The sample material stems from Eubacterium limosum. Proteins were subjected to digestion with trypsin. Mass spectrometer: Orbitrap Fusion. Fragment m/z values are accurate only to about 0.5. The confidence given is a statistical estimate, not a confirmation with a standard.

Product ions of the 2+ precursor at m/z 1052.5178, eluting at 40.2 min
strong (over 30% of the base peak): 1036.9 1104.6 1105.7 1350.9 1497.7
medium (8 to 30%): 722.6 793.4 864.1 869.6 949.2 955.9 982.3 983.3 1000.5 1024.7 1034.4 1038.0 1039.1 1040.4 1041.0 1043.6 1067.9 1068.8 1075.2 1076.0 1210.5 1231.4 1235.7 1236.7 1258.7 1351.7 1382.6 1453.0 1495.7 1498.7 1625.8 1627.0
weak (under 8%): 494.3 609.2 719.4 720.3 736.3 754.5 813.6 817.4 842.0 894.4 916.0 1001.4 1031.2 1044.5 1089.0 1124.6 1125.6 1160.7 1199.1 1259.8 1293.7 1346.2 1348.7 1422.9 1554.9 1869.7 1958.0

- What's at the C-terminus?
  It is lysine (K).

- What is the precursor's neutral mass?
  A neutral mass of 2103.021 Da follows from (m/z − 1.00728) × 2.

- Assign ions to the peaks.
  y5 = 609.2 | y6 +I = 722.6 | y7 +A = 793.4 | y8 +T = 894.4 | y10 +PL = 1104.6 | y11 +M = 1235.7 | y12 +D = 1350.9 | y13 +F = 1497.7 | y14 +Q = 1625.8 | y14 2+ = 813.6 | y15 2+ +T = 864.1 | b6 = 754.5 | b7 +D = 869.6 | b8 +M = 1000.5 | b10 +PL = 1210.5 | b12 +TA = 1382.6 | b13 +I = 1495.7 | b17 = 1958.0 | b6-H2O = 736.3 | b8-H2O = 982.3 | b11-H2O = 1293.7 | p-H2O 2+ = 1043.6 | b8-H2O M+1 = 983.3 | b8 M+1 = 1001.4 | y10 M+1 = 1105.7 | y11 M+1 = 1236.7 | y12 M+1 = 1351.7 | y13 M+1 = 1498.7

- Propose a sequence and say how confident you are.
  LTYTQFDMPLTAIEDFAK, 0.99

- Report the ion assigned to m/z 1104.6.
  m/z 1104.6 is identified as y10, representing the last 10 residues (PLTAIEDFAK), charge 1+.

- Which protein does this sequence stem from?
  Zinc-binding dehydrogenase (PTZ04_10130, A0ABT5UNU5), residues 366 to 383; it is shared, with other genes numbering 1.

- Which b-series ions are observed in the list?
  b6, b7, b8, b10, b12, b13 and b17.